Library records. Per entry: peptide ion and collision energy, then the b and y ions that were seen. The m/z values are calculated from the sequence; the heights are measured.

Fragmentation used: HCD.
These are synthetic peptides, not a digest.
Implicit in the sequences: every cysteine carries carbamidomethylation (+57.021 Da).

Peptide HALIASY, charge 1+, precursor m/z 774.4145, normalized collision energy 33
182.081   20 "y1"
209.103   100 "b2"
269.113   52 "y2"
322.187   81 "b3"
340.150   8 "y3"
435.271   39 "b4"
506.309   21 "b5"
593.341   7 "b6"

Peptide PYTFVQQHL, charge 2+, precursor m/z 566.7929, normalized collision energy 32
132.102   13 "y1"
261.123   47 "b2"
269.161   56 "y2"
362.171   26 "b3"
397.219   15 "y3"
436.735   2 "y7^2+"
501.246   7 "b8^2+"
509.239   13 "b4"
518.267   7 "y8^2+"
525.278   17 "y4"
608.308   6 "b5"
624.346   30 "y5"
736.366   5 "b6"
771.415   30 "y6"
864.425   4 "b7"
872.462   100 "y7"
1035.526   29 "y8"

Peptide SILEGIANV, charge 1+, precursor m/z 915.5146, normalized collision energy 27
201.123   13 "b2"
232.129   16 "y2"
303.166   17 "y3"
314.207   22 "b3"
416.250   10 "y4"
443.250   24 "b4"
473.272   27 "y5"
500.271   100 "b5"
602.314   31 "y6"
613.356   88 "b6"
684.393   57 "b7"
715.398   37 "y7"
798.436   19 "b8"

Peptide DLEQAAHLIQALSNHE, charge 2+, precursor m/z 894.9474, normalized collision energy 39
148.060   3 "y1"
229.118   49 "b2"
285.119   100 "y2"
358.161   31 "b3"
399.162   20 "y3"
486.194   33 "y4"
496.264   5 "b9^2+"
557.257   29 "b5"
560.293   1 "b10^2+"
581.304   5 "y10^2+"
595.812   2 "b11^2+"
599.278   15 "y5"
628.294   20 "b6"
670.315   19 "y6"
716.371   2 "y13^2+"
765.353   53 "b7"
798.374   10 "y7"
878.437   37 "b8"
911.458   18 "y8"
991.521   21 "b9"
1024.542   13 "y9"
1119.579   13 "b10"
1161.601   10 "y10"
1190.616   10 "b11"
1232.638   5 "y11"
1303.700   5 "b12"
1504.775   1 "b14"

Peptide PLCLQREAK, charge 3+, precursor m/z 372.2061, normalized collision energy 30
147.113   40 "y1"
211.144   21 "b2"
218.150   32 "y2"
316.180   3 "y5^2+"
347.193   2 "y3"
371.175   17 "b3"
372.722   15 "y6^2+"
384.713   8 "b6^2+"
449.234   12 "b7^2+"
452.737   100 "y7^2+"
484.259   2 "b4"
484.753   2 "b8^2+"
503.294   16 "y4"
509.279   63 "y8^2+"
631.352   47 "y5"
744.436   71 "y6"
904.467   32 "y7"

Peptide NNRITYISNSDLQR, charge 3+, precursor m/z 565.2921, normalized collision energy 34
175.119   32 "y1"
193.101   2 "b3^2+"
229.093   2 "b2"
300.167   7 "b5^2+"
303.178   12 "y2"
381.698   5 "b6^2+"
385.194   15 "b3"
410.201   2 "y7^2+"
416.262   49 "y3"
481.756   2 "b8^2+"
498.278   11 "b4"
531.289   25 "y4"
548.275   2 "y9^2+"
599.326   40 "b5"
618.321   48 "y5"
732.363   43 "y6"
762.389   96 "b6"
790.413   2 "y13^2+"
819.396   100 "y7"
875.473   19 "b7"
932.480   10 "y8"
962.505   5 "b8"
1076.548   1 "b9"
1095.543   3 "y9"

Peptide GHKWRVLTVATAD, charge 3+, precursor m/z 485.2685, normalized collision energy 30
134.045   100 "y1"
195.088   67 "b2"
205.082   48 "y2"
306.130   5 "y3"
323.183   3 "b3"
439.261   8 "b7^2+"
476.235   3 "y5"
489.785   39 "b8^2+"
539.319   72 "b9^2+"
574.838   100 "b10^2+"
625.362   58 "b11^2+"
660.880   10 "b12^2+"
877.516   7 "b7"
978.563   5 "b8"
1148.669   5 "b10"

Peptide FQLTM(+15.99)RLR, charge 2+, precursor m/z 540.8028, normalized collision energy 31
175.119   63 "y1"
276.134   100 "b2"
288.203   11 "y2"
389.218   11 "b3"
403.239   5 "y6^2+"
467.269   11 "y7^2+"
793.403   11 "b6"
805.471   11 "y6"
906.487   11 "b7"

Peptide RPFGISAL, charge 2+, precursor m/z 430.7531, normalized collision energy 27
132.102   79 "y1"
203.139   27 "y2"
254.161   7 "b2"
290.171   5 "y3"
329.687   10 "b6^2+"
365.206   6 "b7^2+"
401.230   4 "b3"
458.251   15 "b4"
571.335   37 "b5"
658.367   58 "b6"
729.404   100 "b7"

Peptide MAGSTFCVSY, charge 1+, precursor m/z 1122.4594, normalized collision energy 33
182.081   8 "y1"
203.085   30 "b2"
260.106   100 "b3"
269.113   15 "y2"
347.138   59 "b4"
448.186   26 "b5"
528.212   18 "y4"
595.254   24 "b6"
755.285   19 "b7"

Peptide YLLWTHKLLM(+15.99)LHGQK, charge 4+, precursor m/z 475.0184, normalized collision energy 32
147.113   29 "y1"
235.130   2 "y4^2+"
275.171   4 "y2"
277.155   41 "b2"
332.193   24 "y3"
390.239   7 "b3"
407.569   8 "y10^3+"
421.731   4 "y7^2+"
441.252   14 "y11^3+"
469.252   23 "y4"
478.273   4 "y8^2+"
503.278   34 "y12^3+"
540.973   51 "y13^3+"
541.634   19 "b13^3+"
542.321   17 "y9^2+"
578.668   11 "y14^3+"
582.336   14 "y5"
610.850   51 "y10^2+"
658.365   3 "b10^2+"
661.374   100 "y11^2+"
714.907   3 "b11^2+"
729.371   16 "y6"
754.414   52 "y12^2+"
810.956   6 "y13^2+"
811.947   4 "b13^2+"
842.455   10 "y7"
955.539   14 "y8"
1083.634   14 "y9"

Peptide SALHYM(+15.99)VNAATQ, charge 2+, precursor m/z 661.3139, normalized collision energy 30
147.076   94 "y1"
159.076   3 "b2"
248.124   100 "y2"
272.160   2 "b3"
319.161   5 "y3"
390.198   1 "y4"
409.219   16 "b4"
409.697   1 "b7^2+"
466.718   21 "b8^2+"
502.237   37 "b9^2+"
537.755   4 "b10^2+"
572.283   16 "b5"
588.279   8 "b11^2+"
719.318   20 "b6"
818.387   18 "b7"
932.429   20 "b8"
1003.467   35 "b9"
1074.504   42 "b10"
1175.551   14 "b11"

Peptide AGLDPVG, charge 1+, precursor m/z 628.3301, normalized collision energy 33
129.066   4 "b2"
175.108   5 "y2"
242.150   9 "b3"
272.160   100 "y3"
357.177   22 "b4"
387.187   13 "y4"
454.230   10 "b5"
553.298   9 "b6"

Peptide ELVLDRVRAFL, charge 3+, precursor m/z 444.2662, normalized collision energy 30
132.102   2 "y1"
243.134   2 "b2"
279.170   1 "y2"
381.243   11 "y6^2+"
438.756   36 "y7^2+"
495.298   100 "y8^2+"
544.832   82 "y9^2+"
601.374   6 "y10^2+"